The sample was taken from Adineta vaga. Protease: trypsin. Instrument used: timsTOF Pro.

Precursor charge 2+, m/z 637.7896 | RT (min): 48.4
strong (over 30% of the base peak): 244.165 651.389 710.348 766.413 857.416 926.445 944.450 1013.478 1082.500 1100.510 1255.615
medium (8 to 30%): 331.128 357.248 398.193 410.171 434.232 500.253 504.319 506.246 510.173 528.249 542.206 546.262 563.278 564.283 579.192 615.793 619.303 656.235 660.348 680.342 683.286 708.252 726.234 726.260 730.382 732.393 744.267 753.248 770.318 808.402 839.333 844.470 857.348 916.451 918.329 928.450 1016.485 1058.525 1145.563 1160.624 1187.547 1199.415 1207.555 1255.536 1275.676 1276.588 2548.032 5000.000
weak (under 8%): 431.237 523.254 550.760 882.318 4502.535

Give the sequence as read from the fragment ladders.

The precursor at m/z 637.7896, charge 2+, has a neutral mass of 1273.565 Da.

From the C-terminus, the y series, with water plus one proton (19.018) as its origin:
y2 244.165: +225.147 = a gap (could be K + P, in either order)
y3 357.248: +113.083 = L/I
y4 504.319: +147.071 = F
y5 651.389: +147.070 = F
y6 766.413: +115.024 = D
y7 926.445: +160.032 = C(+57.02)
y8 1013.478: +87.033 = S
y9 1100.510: +87.032 = S
y10 1187.547: +87.037 = S
Intact peptide (MH+) less the final y ion: 87.02 = S

What the steps support is SSSSC(+57.02)DFFL(225.147 Da); they leave the rest open. Read L as L or I.

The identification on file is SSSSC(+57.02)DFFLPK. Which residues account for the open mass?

Gap 225.147 -> PK (225.148)
Its calculated mass is 1273.565 Da, and the precursor gives 1273.565.

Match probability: 99%
Annotated peaks: y_2 at 244.165; b_4-H2O at 331.128; y_3 at 357.248; int. DFF at 410.171; y_4 at 504.319; int. DFFL at 523.254; y_9++ at 550.760; y_5 at 651.389; b_7-H2O at 753.248; y_6 at 766.413; b_8 at 918.329; y_7 at 926.445; y_8 at 1013.478; y_9-H2O at 1082.500; y_9 at 1100.510; y_10 at 1187.547